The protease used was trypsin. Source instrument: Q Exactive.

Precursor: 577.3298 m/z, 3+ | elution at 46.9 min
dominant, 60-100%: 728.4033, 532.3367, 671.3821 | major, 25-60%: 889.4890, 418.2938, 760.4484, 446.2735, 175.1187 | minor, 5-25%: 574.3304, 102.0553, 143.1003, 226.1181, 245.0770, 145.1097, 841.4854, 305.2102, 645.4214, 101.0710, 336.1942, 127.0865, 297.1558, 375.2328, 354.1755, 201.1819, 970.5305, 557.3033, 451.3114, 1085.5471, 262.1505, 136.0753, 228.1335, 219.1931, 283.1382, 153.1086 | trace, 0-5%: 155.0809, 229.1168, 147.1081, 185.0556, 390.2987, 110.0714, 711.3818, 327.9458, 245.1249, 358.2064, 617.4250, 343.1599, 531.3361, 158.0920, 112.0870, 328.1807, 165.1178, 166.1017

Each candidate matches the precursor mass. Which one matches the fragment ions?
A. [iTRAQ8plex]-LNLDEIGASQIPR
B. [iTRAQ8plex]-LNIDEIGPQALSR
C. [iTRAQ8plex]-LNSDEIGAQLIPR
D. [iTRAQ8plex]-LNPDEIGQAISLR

[iTRAQ8plex]-LNIDEIGPQALSR (B). Matching b and y ions: 12 for A, 16 for B, 3 for C and 4 for D.

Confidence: 99%
Peak labels: 728.40 y7; 532.34 b2; 671.38 y6; 889.49 b5; 418.29 b1; 760.45 b4; 446.27 y4; 175.12 y1; 574.33 y5; 102.06 imm(E); 226.12 internal PQ; 245.08 internal DE; 841.49 y8; 305.21 intact tag; 645.42 b3; 101.07 imm(Q); 336.19 y6++; 127.09 internal GP-CO; 297.16 internal PQA; 375.23 y3; 354.18 internal GPQA; 970.53 y9; 557.30 y5-NH3; 1085.55 y10; 262.15 y2; 228.13 internal NI; 283.14 internal GPQ; 155.08 internal GP; 229.12 internal ID; 390.30 a1; 711.38 y7-NH3; 245.12 y2-NH3; 358.21 y3-NH3; 617.43 a3; 343.16 internal NID; 158.09 y1-NH3; 112.09 imm(R-NH3)